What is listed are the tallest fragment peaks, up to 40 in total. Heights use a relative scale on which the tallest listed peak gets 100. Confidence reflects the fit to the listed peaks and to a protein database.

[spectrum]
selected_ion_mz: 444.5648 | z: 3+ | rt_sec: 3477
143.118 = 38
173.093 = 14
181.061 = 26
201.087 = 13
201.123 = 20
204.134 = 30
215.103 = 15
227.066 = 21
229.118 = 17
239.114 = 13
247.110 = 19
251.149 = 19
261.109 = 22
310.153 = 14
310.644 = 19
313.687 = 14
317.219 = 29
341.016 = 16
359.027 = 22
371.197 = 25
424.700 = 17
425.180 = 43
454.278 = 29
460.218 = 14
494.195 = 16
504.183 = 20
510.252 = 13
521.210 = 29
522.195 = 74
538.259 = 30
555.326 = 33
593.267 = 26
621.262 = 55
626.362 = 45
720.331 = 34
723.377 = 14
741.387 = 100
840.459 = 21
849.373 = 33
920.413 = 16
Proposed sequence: LEGRVASDEDLK (prob. 0.90)
Modified residues: none
Chemical formula: C55H94N16O22
Theoretical neutral mass: 1330.6729 Da
Precursor error: -0.2 ppm
Backbone bonds with an ion: 3 of 11
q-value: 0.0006
Observed mass: 1330.673 Da
Stretches of unproven order: L1-V5, D8-K12
Ion assignments:
626.362 → b(6)
555.326 → b(5)
313.687 → b(6)(2+)
310.153 → y(5)(2+)
Probably mixed in: QDGTHVVEAVDATHIGK/4 at m/z 444.98, with y(2) 204.134, y(3) 317.219, y(4) 454.278, y(7) 741.387, y(8) 840.459

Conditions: Species of origin: Mus musculus. The proteins were cleaved with trypsin. Recorded with HCD fragmentation (instrument: Orbitrap Exploris 480).